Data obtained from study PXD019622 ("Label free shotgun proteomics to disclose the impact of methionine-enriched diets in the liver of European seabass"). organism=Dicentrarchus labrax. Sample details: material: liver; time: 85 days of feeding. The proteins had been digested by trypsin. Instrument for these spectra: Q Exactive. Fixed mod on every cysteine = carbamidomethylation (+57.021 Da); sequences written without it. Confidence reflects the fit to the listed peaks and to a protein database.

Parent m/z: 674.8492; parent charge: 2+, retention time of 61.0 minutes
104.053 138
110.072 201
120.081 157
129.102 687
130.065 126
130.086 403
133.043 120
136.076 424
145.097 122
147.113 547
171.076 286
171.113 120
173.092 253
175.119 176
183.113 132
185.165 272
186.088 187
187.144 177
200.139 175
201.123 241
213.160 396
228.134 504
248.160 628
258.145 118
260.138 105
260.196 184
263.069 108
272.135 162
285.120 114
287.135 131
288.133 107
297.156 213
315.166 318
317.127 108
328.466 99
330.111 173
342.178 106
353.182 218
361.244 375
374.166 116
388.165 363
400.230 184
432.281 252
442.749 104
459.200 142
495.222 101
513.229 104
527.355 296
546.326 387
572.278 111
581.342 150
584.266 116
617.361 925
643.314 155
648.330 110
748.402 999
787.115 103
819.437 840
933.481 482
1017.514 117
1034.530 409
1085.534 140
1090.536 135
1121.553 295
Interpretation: GGLSTNAMANAITK
Est. probability: 99%
Mods: none | Chemical formula: C55H97N17O20S | Intensity explained: 63% | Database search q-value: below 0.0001 | Source protein: Inter-alpha-trypsin inhibitor heavy chain 3b, tandem duplicate 1 (LOC127372346, A0A8P4KPX1) | Precursor neutral mass: 1347.684 Da
Assignments:
104.053	Imm-M
129.102	y1-H2O
130.086	y1-NH3
147.113	y1
171.113	int(GL)
183.113	int(LS-H2O)
186.088	int(NA)
200.139	a3
201.123	int(LS)
228.134	b3
248.160	y2
258.145	int(GLS)
287.135	int(TNA)
297.156	b4-H2O
315.166	b4
317.127	int(NAM)
361.244	y3
374.166	int(STNA)
388.165	int(NAMA)
432.281	y4
513.229	b6-NH3
546.326	y5
584.266	b7-NH3
617.361	y6
748.402	y7
819.437	y8
933.481	y9
1034.530	y10
1121.553	y11